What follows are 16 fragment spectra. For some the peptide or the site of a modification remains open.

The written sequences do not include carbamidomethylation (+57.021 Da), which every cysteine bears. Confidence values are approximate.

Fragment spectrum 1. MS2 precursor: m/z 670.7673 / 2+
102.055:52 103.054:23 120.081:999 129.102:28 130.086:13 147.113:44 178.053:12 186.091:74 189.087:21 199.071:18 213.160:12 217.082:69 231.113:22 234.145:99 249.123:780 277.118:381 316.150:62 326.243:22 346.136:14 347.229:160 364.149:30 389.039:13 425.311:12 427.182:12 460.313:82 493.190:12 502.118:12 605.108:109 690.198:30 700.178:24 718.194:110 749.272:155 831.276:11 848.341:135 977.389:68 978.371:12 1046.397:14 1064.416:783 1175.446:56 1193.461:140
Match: no peptide assigned

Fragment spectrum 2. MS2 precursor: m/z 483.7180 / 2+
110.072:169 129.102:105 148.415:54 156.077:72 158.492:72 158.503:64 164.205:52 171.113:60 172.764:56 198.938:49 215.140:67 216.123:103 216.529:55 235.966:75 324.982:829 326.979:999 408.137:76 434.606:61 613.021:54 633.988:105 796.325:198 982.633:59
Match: unknown

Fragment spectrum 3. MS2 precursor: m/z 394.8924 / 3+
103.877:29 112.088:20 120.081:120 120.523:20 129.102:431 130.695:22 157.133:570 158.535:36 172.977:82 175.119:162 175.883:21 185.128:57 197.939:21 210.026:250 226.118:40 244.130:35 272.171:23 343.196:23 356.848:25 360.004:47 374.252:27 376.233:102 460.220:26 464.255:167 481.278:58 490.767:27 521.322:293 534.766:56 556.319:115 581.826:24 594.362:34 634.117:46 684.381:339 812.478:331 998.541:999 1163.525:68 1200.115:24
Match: not identified

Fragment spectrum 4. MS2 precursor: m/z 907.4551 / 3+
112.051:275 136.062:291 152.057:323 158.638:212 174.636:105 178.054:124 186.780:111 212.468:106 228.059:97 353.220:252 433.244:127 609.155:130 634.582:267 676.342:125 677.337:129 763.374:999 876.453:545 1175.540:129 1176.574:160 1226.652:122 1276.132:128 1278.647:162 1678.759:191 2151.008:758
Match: unidentified

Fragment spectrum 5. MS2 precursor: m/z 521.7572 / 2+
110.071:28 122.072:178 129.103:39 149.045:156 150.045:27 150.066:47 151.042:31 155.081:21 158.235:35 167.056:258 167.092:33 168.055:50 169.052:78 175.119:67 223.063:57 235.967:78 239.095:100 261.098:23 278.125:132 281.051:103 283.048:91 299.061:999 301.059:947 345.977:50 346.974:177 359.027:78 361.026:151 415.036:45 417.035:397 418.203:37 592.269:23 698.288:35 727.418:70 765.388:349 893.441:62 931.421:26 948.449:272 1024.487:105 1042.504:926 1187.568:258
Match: no reliable match

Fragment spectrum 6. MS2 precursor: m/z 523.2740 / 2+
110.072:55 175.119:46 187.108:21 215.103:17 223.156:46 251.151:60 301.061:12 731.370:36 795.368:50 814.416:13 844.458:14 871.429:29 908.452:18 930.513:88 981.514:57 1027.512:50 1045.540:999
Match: DVATGGRVDR (leaning)
Peaks accounted for:
  175.119 y(1)
  187.108 a(2)
  215.103 b(2)
  814.416 y(8)-NH3
  871.429 b(9)
  930.513 y(9)
  1045.540 precursor

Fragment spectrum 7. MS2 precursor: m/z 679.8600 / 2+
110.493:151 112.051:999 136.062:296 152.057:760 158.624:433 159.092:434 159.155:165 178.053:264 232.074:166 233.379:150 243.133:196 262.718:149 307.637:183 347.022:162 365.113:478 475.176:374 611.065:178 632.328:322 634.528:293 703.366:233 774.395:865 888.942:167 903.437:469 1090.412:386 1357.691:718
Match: no peptide assigned

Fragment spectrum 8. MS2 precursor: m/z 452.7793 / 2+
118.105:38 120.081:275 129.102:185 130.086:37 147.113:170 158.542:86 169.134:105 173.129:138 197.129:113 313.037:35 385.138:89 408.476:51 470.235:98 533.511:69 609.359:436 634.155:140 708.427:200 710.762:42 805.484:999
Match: VPVTLFTK (fairly confident)
Mass error: +1.2 ppm; Explained intensity: 76%; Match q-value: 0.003
Peaks accounted for:
  120.081 imm. F
  129.102 y(1)-H2O
  130.086 y(1)-NH3
  147.113 y(1)
  169.134 a(2)
  197.129 b(2)
  609.359 y(5)
  708.427 y(6)
  805.484 y(7)

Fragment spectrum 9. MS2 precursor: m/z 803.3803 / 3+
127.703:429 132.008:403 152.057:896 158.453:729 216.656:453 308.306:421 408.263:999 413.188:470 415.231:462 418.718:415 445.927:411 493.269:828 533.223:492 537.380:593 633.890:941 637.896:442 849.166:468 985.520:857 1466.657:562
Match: EKPDYDDNLFGEPDEGIVISR (tentative)
Peaks accounted for:
  493.269 y(9)(2+)
  985.520 y(9)

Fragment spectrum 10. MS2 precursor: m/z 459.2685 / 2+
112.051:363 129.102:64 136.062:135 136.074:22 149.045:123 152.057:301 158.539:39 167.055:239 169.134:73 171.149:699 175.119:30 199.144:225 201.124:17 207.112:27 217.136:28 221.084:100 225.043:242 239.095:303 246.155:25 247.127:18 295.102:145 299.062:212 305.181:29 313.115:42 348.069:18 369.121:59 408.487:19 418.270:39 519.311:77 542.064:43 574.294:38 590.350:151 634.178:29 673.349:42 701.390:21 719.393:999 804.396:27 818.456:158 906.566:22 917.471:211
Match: VVEATLSAK (confident)
Mass error: -0.5 ppm; Explained intensity: 45%; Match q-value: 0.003
Peaks accounted for:
  129.102 y(1)-H2O
  171.149 a(2)
  199.144 b(2)
  201.124 y(2)-NH3
  305.181 y(3)
  418.270 y(4)
  519.311 y(5)
  590.350 y(6)
  701.390 y(7)-H2O
  719.393 y(7)
  818.456 y(8)

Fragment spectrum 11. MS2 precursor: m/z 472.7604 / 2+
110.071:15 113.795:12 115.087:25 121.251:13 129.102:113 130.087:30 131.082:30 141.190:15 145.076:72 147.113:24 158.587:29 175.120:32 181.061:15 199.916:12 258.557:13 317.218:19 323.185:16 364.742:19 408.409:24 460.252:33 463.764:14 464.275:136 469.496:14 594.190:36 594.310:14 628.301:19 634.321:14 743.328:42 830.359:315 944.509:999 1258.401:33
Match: no reliable match

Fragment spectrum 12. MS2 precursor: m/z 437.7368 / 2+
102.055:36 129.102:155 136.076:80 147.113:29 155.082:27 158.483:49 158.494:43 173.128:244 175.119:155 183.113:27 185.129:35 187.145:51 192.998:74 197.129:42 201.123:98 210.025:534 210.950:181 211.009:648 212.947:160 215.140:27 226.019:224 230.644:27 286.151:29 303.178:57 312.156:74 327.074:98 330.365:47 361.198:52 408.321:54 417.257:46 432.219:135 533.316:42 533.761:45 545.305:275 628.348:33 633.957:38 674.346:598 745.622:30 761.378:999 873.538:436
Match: LSELEQR (confident)
Mass error: +3.9 ppm; Explained intensity: 45%; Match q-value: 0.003
Peaks accounted for:
  102.055 imm. E
  173.128 a(2)
  175.119 y(1)
  183.113 b(2)-H2O
  201.123 b(2)
  286.151 y(2)-NH3
  303.178 y(2)
  312.156 b(3)-H2O
  432.219 y(3)
  545.305 y(4)
  674.346 y(5)
  761.378 y(6)

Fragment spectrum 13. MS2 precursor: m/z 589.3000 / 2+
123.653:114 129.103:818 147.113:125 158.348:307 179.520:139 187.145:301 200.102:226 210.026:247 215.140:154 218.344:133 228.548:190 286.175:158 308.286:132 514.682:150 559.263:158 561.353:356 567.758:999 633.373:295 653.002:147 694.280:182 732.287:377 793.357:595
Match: TLAVVGESGCGK (leaning)
Peaks accounted for:
  129.103 y(1)-H2O
  147.113 y(1)
  187.145 a(2)
  215.140 b(2)
  286.175 b(3)
  694.280 y(7)
  793.357 y(8)

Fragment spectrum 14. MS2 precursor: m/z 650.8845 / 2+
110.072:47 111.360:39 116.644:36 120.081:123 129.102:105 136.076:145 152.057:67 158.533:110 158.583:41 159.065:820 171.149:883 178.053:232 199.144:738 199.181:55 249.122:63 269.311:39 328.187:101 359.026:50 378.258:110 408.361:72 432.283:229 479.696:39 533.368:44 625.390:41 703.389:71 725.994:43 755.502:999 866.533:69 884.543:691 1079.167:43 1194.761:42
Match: unknown

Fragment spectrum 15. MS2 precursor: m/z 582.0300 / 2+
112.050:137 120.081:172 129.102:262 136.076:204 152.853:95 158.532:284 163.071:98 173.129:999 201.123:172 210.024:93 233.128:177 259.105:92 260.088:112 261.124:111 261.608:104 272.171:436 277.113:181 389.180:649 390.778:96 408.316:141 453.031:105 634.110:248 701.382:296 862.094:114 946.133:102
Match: unknown

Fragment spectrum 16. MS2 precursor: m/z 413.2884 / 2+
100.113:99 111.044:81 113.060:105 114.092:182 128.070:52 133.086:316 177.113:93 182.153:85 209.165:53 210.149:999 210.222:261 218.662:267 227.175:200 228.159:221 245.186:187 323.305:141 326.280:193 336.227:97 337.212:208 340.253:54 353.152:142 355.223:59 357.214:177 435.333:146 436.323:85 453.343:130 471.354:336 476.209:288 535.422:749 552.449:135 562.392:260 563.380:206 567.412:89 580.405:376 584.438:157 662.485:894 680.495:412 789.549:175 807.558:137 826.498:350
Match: unknown

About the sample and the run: The sample originates from Escherichia coli. The study asks which proteins localize E. coli mRNAs to the cell poles. Polar transcripts tagged with MS2 binding sites, or an untagged binding-site control, were expressed in a minicell-producing strain. Proteins bound to MS2-GFP were pulled down from purified minicells with anti-GFP and identified by LC-MS/MS. Peptides were produced with trypsin as the protease. The data come from Q Exactive Plus. The software merged each recognised isotope cluster into one peak at charge 1.